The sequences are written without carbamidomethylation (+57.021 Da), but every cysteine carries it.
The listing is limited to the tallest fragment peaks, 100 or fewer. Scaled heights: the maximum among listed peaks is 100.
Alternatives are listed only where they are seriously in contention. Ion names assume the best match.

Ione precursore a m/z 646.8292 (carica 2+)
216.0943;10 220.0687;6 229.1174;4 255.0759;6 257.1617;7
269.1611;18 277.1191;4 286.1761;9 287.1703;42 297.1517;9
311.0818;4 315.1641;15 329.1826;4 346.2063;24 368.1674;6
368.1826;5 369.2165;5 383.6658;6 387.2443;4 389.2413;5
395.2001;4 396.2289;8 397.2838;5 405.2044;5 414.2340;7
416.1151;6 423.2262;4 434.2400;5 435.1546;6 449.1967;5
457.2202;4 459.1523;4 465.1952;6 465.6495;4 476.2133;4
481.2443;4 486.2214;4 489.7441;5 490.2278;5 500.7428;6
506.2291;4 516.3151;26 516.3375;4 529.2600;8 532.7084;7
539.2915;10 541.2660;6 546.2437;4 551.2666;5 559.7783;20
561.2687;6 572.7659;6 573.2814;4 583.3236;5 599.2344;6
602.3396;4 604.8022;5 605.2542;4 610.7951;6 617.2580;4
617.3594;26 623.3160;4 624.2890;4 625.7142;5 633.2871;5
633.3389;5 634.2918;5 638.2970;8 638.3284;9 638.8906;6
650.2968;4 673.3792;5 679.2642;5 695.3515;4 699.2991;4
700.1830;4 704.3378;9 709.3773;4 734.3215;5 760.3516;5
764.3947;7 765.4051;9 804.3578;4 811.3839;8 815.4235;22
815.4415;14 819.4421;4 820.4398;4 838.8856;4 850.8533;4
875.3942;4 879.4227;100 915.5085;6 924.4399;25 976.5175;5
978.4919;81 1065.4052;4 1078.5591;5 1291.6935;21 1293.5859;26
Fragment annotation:
m/z 216.0943: b3+
m/z 257.1617: y2-H2O+
m/z 286.1761: int. SVV
m/z 287.1703: a4+
m/z 297.1517: b4-H2O+
m/z 315.1641: b4+
m/z 329.1826: y3-NH3+
m/z 346.2063: y3+
m/z 396.2289: b5-H2O+
m/z 414.2340: b5+
m/z 481.2443: y9-NH3++
m/z 489.7441: y9++
m/z 516.3151: y5+
m/z 529.2600: b6+
m/z 539.2915: y10++
m/z 617.3594: y6+
m/z 764.3947: y7+
m/z 815.4235: y8-CH4SO+
m/z 879.4227: y8+
m/z 978.4919: y9+
Assignment: AGSVVDM(+15.99)TGLAQK
Confidence: almost certain
PTMs: oxidation on M7
Precursor error: -0.3 ppm
Cleavages seen: 7 of 12
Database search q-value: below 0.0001
Organism: Caulobacter vibrioides
Observed mass: 1291.644 Da
Residues the ladder does not order: A1-S3, G9-L10, A11-K13

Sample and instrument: Source species: Caulobacter vibrioides NA1000. Sample conditions: strain: NA1000; material: whole cells. Enzyme used for proteolysis: trypsin. Instrument used: timsTOF Pro.